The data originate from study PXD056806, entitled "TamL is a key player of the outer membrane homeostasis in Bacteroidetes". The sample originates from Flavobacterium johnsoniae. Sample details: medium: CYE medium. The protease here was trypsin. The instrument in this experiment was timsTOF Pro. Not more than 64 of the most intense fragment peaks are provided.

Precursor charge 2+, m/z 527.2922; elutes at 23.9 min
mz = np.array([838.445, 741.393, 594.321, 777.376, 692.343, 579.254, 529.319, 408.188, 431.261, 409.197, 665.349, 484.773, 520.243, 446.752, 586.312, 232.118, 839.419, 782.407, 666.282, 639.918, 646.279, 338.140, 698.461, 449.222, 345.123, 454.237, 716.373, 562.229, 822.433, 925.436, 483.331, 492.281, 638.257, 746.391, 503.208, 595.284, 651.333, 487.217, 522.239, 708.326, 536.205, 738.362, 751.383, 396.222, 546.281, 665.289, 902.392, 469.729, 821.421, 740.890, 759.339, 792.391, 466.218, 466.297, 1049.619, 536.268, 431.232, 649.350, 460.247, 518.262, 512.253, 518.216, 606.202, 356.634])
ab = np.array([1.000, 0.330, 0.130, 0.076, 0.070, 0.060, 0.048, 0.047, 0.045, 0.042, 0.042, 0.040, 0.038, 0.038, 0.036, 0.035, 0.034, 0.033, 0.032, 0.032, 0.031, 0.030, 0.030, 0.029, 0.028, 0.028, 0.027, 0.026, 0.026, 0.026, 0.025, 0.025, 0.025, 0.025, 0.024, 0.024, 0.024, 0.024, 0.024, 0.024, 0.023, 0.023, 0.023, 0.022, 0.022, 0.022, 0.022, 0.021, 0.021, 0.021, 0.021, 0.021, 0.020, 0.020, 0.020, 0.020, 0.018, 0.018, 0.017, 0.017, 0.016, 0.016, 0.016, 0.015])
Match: SKPFYNGLK
Posterior probability: 99%
Modifications: none
Elemental formula: C50H76N12O13
Precursor mass error: +4.1 ppm
Cleavages seen: 5 of 8
Order not shown by the fragments: S1-K2, N6-L8
Marked peaks: PFY internal = 408.188 | y4+ = 431.261 | b8++ = 454.237 | PFYNG internal = 579.254 | y5+ = 594.321 | PFYNGL internal = 692.343 | y6+ = 741.393 | y7-NH3+ = 821.421 | y7+ = 838.445